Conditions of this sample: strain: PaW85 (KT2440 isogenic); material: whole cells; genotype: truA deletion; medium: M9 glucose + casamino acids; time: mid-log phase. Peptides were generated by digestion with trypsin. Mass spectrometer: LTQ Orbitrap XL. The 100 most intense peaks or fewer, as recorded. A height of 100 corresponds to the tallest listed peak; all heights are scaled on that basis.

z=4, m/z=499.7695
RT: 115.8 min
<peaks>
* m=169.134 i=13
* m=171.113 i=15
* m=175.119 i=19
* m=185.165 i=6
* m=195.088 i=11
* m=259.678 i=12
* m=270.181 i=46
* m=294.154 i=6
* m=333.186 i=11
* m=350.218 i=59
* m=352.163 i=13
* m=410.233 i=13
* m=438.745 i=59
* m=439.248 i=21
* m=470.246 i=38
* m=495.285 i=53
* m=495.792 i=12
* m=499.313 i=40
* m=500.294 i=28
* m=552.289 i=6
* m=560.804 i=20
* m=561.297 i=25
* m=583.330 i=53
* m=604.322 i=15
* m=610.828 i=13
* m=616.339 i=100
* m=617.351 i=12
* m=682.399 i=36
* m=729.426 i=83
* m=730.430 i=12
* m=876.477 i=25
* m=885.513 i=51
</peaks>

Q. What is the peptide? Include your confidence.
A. {"VLHPVAGDSMLGHVIHSAR": "secure, 99%"}

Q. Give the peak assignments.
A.
mz,ion
171.113,VA internal
175.119,y1
185.165,a2
195.088,GH internal
294.154,GHV internal
333.186,y3
350.218,b3
410.233,y7(2+)
438.745,y8(2+)
439.248,y8(2+) isotope
470.246,y4
495.285,y9(2+)
552.289,y10-17(2+)
583.330,y5
604.322,y11(2+)
682.399,y6
876.477,y8